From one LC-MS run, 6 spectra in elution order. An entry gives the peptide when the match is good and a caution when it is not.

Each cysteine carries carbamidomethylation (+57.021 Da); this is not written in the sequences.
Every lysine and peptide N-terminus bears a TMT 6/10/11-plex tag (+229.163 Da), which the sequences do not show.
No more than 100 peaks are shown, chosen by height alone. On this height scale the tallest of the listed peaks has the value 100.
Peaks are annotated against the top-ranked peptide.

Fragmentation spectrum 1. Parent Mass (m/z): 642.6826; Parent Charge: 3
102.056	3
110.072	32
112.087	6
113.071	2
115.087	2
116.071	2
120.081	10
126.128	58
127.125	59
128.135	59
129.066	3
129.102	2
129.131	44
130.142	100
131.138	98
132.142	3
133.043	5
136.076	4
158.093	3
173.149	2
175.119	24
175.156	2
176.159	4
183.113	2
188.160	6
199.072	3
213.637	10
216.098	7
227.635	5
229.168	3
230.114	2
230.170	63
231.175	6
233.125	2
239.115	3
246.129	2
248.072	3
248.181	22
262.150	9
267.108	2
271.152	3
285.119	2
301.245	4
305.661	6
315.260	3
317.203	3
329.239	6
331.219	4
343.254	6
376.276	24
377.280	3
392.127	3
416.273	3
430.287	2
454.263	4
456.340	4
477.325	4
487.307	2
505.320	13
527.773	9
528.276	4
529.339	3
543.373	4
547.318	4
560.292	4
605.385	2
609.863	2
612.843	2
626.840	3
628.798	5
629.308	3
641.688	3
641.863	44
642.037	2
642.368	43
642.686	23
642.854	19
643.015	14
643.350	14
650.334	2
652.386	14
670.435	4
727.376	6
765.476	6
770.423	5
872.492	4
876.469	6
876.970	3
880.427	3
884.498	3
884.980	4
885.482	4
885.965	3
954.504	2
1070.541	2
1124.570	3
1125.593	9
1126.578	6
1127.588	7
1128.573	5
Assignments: 175.119 [y1 +R]; 727.376 [y7]; 527.773 [y10++ +GNR]; 628.798 [y12++ +SD]; 343.254 [b1 +L]; 456.340 [b2 +L]; 670.435 [b4 +VD]; 872.492 [b6 +SD]; 770.423 [b13++]; 876.469 [b15++ +PD]; 158.093 [y1-NH3]; 315.260 [a1]; 112.087 [imm. R-NH3]; 230.170 [intact tag]; 126.128 [reporter]; 127.125 [reporter]; 128.135 [reporter]; 129.131 [reporter]; 130.142 [reporter]; 131.138 [reporter]; 132.142 [reporter 13C]; 231.175 [intact tag 13C]; 528.276 [y10++ 13C]; 876.970 [b15++ 13C]
Peptide candidates: {"LLVDSDGNRPSGVPDR": 0.75}

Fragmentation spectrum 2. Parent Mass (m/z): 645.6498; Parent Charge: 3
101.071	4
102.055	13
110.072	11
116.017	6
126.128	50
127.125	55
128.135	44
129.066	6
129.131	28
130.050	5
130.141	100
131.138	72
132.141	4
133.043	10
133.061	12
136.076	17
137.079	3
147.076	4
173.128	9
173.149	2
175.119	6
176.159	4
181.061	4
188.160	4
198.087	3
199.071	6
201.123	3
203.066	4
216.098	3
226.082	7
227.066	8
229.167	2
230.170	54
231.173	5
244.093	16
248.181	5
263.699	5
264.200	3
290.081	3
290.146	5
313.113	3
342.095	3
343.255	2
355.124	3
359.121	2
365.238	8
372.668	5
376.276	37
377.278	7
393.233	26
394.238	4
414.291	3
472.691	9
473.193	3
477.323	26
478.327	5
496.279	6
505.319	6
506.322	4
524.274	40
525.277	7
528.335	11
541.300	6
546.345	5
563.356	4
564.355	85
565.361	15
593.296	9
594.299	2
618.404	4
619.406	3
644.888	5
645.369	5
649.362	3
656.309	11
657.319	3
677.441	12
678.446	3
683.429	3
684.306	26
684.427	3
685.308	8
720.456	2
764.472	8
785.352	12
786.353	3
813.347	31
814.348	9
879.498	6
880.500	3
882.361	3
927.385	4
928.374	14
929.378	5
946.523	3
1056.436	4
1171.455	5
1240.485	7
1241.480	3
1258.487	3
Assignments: 376.276 [y1 +K]; 477.323 [y2 +T]; 564.355 [y3 +S]; 677.441 [y4 +I]; 764.472 [y5 +S]; 879.498 [y6 +D]; 393.233 [b1 +Y]; 524.274 [b2 +M]; 684.306 [b3 +C]; 813.347 [b4 +E]; 928.374 [b5 +N[+0.9840]]; 1056.436 [b6 +Q]; 1171.455 [b7 +D]; 1258.487 [b8 +S]; 546.345 [y3-H2O]; 1240.485 [b8-H2O]; 365.238 [a1]; 496.279 [a2]; 656.309 [a3]; 785.352 [a4]; 173.128 [internal SI-CO]; 201.123 [internal SI]; 203.066 [internal DS]; 216.098 [internal N[+0.9840]Q-CO]; 244.093 [internal N[+0.9840]Q]; 290.081 [internal CE]; 359.121 [internal N[+0.9840]QD]; 101.071 [imm. Q]; 102.055 [imm. E]; 133.043 [imm. C(cam)]; 136.076 [imm. Y]; 230.170 [intact tag]; 126.128 [reporter]; 127.125 [reporter]; 128.135 [reporter]; 129.131 [reporter]; 130.141 [reporter]; 131.138 [reporter]; 132.141 [reporter 13C]; 137.079 [imm. Y 13C]; 231.173 [intact tag 13C]; 377.278 [y1 13C]; 394.238 [b1 13C]; 478.327 [y2 13C]; 525.277 [b2 13C]; 565.361 [y3 13C]; 678.446 [y4 13C]; 685.308 [b3 13C]; 786.353 [a4 13C]; 814.348 [b4 13C]; 880.500 [y6 13C]; 929.378 [b5 13C]; 1241.480 [b8-H2O 13C]
Peptide candidates: {"YMCEN[+0.9840]QDSISTK": 0.95, "YMCENQ[+0.9840]DSISTK": 0.05}
The peaks do not settle the modification site.

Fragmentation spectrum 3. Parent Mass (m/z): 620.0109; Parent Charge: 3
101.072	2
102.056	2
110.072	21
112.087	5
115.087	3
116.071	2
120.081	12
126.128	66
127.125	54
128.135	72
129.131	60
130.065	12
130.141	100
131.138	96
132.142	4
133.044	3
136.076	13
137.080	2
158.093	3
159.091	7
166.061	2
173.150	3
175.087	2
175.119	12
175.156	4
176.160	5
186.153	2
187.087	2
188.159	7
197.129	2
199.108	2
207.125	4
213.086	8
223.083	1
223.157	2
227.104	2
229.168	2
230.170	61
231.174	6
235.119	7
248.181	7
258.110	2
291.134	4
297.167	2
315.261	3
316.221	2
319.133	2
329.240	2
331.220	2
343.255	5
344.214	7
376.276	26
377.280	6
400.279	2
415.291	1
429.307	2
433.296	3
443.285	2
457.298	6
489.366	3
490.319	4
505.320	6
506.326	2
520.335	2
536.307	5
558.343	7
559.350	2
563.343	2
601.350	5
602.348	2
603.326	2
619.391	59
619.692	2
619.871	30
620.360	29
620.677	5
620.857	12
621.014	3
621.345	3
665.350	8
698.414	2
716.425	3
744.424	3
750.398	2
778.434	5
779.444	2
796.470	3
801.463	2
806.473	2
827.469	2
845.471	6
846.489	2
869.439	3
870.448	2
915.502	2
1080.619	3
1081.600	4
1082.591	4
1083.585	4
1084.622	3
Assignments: 376.276 [y1 +K]; 536.307 [y2 +C]; 665.350 [y3 +E]; 778.434 [y4 +I]; 344.214 [b1 +N]; 457.298 [b2 +L]; 558.343 [b3 +T]; 744.424 [b4 +W]; 845.471 [b5 +T]; 827.469 [b5-H2O]; 316.221 [a1]; 429.307 [a2]; 716.425 [a4]; 102.056 [imm. E]; 110.072 [imm. H]; 133.044 [imm. C(cam)]; 159.091 [imm. W]; 230.170 [intact tag]; 126.128 [reporter]; 127.125 [reporter]; 128.135 [reporter]; 129.131 [reporter]; 130.141 [reporter]; 131.138 [reporter]; 132.142 [reporter 13C]; 231.174 [intact tag 13C]; 377.280 [y1 13C]; 559.350 [b3 13C]
Peptide candidates: {"NLTWTPHIECK with an M+1 precursor": 0.99}

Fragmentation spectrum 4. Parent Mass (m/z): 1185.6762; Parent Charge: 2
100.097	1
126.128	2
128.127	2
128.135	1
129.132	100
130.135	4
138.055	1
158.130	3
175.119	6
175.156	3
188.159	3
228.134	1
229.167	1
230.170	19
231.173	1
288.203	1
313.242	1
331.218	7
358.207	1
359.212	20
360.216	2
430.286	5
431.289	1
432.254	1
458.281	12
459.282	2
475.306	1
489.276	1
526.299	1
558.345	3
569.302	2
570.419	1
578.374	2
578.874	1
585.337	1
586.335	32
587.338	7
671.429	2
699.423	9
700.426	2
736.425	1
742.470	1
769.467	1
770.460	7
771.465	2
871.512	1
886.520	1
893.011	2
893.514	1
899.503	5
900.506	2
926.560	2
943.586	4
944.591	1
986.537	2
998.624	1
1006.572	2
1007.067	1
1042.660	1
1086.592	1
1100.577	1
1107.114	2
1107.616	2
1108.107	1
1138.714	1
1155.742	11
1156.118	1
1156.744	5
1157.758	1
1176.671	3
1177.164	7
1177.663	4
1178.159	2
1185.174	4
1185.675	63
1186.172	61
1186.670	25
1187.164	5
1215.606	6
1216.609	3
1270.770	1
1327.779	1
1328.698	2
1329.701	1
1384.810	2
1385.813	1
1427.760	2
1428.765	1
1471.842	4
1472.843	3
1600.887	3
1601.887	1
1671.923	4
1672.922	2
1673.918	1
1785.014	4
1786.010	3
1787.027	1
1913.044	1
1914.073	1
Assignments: 175.119 [y1 +R]; 288.203 [y2 +L]; 432.254 [y4 +GS]; 489.276 [y5 +G]; 943.586 [y7 +KP]; 1042.660 [y8 +V]; 1155.742 [y9 +L]; 578.374 [y9++]; 1270.770 [y10 +D]; 1327.779 [y11 +G]; 1384.810 [y12 +G]; 1471.842 [y13 +S]; 736.425 [y13++]; 1600.887 [y14 +E]; 1671.923 [y15 +A]; 1006.572 [y18++ +VQL]; 359.212 [b1 +E]; 458.281 [b2 +V]; 586.335 [b3 +Q]; 699.423 [b4 +L]; 770.460 [b5 +A]; 899.503 [b6 +E]; 986.537 [b7 +S]; 1100.577 [b9 +GG]; 1215.606 [b10 +D]; 1328.698 [b11 +L]; 1427.760 [b12 +V]; 1785.014 [b13 +K]; 893.011 [b13++]; 358.207 [y3-NH3]; 926.560 [y7-NH3]; 1138.714 [y9-NH3]; 331.218 [a1]; 430.286 [a2]; 558.345 [a3]; 671.429 [a4]; 742.470 [a5]; 871.512 [a6]; 1176.671 [prec-H2O++]; 1177.164 [prec-NH3++]; 1185.675 [prec++]; 228.134 [internal VQ]; 570.419 [internal LVK]; 230.170 [intact tag]; 126.128 [reporter]; 128.127 [reporter]; 128.135 [reporter]; 129.132 [reporter]; 130.135 [reporter]; 231.173 [intact tag 13C]; 360.216 [b1 13C]; 431.289 [a2 13C]; 459.282 [b2 13C]; 578.874 [y9++ 13C]; 587.338 [b3 13C]; 700.426 [b4 13C]; 771.465 [b5 13C]; 893.514 [b13++ 13C]; 900.506 [b6 13C]; 944.591 [y7 13C]; 1007.067 [y18++ 13C]; 1156.744 [y9 13C]; 1177.663 [prec-NH3++ 13C]; 1178.159 [prec-NH3++ 13C2]; 1186.172 [prec++ 13C]; 1186.670 [prec++ 13C2]; 1187.164 [prec++ 13C3]; 1216.609 [b10 13C]; 1329.701 [b11 13C]; 1385.813 [y12 13C]; 1428.765 [b12 13C]; 1472.843 [y13 13C]; 1601.887 [y14 13C]; 1672.922 [y15 13C]; 1673.918 [y15 13C2]; 1786.010 [b13 13C]; 1787.027 [b13 13C2]
Peptide candidates: {"EVQLAESGGDLVKPGGSLR": 0.75}

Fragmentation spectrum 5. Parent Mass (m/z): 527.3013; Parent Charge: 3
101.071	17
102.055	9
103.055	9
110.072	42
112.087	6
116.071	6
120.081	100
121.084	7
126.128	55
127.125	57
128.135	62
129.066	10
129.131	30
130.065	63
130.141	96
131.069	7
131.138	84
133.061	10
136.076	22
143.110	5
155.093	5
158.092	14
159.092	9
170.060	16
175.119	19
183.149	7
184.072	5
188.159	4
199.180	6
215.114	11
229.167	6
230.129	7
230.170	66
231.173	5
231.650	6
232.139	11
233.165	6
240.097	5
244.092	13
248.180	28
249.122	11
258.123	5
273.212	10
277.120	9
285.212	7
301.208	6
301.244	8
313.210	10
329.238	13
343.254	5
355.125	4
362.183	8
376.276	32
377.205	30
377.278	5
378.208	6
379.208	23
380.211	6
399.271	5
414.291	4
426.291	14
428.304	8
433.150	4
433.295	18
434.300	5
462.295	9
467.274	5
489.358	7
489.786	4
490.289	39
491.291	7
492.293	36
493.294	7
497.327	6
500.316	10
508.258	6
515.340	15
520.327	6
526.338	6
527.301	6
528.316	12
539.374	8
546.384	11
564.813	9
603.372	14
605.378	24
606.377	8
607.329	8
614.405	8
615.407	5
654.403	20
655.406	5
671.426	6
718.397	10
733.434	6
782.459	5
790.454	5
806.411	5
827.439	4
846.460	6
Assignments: 175.119 [y1 +R]; 232.139 [y2 +G]; 379.208 [y3 +F]; 492.293 [y4 +L]; 605.378 [y5 +L]; 733.434 [y6 +Q]; 377.205 [b1 +M[+15.9949]]; 490.289 [b2 +L]; 603.372 [b3 +L]; 718.397 [b4 +D]; 846.460 [b5 +Q]; 158.092 [y1-NH3]; 215.114 [y2-NH3]; 362.183 [y3-NH3]; 426.291 [b2-CH4SO]; 539.374 [b3-CH4SO]; 654.403 [b4-CH4SO]; 782.459 [b5-CH4SO]; 462.295 [a2]; 101.071 [imm. Q]; 112.087 [imm. R-NH3]; 120.081 [imm. F]; 230.170 [intact tag]; 126.128 [reporter]; 127.125 [reporter]; 128.135 [reporter]; 129.131 [reporter]; 130.141 [reporter]; 131.138 [reporter]; 121.084 [imm. F 13C]; 231.173 [intact tag 13C]; 378.208 [b1 13C]; 380.211 [y3 13C]; 491.291 [b2 13C]; 493.294 [y4 13C]; 606.377 [y5 13C]; 655.406 [b4-CH4SO 13C]
Peptide candidates: {"M[+15.9949]LLDQQLLFGR with an M+1 precursor": 0.99}

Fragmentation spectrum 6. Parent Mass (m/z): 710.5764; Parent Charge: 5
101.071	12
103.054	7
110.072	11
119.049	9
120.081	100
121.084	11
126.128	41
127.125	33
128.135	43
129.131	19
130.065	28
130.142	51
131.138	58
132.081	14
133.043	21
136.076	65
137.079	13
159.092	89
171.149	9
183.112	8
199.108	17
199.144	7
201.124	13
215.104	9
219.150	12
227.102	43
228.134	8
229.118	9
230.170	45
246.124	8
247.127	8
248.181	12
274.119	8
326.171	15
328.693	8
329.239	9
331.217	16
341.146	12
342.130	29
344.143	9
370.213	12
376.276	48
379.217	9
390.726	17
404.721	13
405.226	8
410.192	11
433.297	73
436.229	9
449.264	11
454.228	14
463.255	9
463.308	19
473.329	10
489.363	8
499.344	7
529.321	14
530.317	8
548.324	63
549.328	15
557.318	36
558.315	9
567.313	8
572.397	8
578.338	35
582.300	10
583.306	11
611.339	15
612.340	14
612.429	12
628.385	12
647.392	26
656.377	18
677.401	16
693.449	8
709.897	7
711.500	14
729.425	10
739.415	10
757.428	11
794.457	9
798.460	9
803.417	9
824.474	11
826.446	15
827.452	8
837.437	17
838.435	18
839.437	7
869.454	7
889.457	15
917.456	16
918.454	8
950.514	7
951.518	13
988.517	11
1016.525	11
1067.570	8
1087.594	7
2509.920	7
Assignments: 376.276 [y1 +K]; 433.297 [y2 +G]; 548.324 [y3 +D]; 647.392 [y4 +V]; 794.457 [y5 +F]; 1067.570 [y7 +SW]; 331.217 [b1 +T]; 557.318 [b3 +PE]; 656.377 [b4 +V]; 757.428 [b5 +T]; 917.456 [b6 +C]; 1016.525 [b7 +V]; 530.317 [y3-H2O]; 739.415 [b5-H2O]; 826.446 [b13-H2O++]; 529.321 [a3]; 628.385 [a4]; 889.457 [a6]; 326.171 [internal PEV]; 342.130 [internal EDP]; 454.228 [internal PEVQ]; 567.313 [internal PEVQI]; 101.071 [imm. Q]; 120.081 [imm. F]; 133.043 [imm. C(cam)]; 159.092 [imm. W]; 230.170 [intact tag]; 126.128 [reporter]; 127.125 [reporter]; 128.135 [reporter]; 129.131 [reporter]; 130.142 [reporter]; 131.138 [reporter]; 121.084 [imm. F 13C]; 549.328 [y3 13C]; 918.454 [b6 13C]
Peptide candidates: {"TPEVTCVVLDLGREDPEVQISWFVDGK with an M+2 precursor": 0.50, "TPEVTCVVLDLGREDPEVQ[+0.9840]ISWFVDGK with an M+1 precursor": 0.40}
A deamidated peptide is hard to tell from a heavier isotope of the unmodified one.

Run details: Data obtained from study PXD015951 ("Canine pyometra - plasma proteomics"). Species of origin: Canis lupus familiaris. Recorded for this sample: material: blood plasma. For digestion, trypsin was used. The data come from Q Exactive Plus.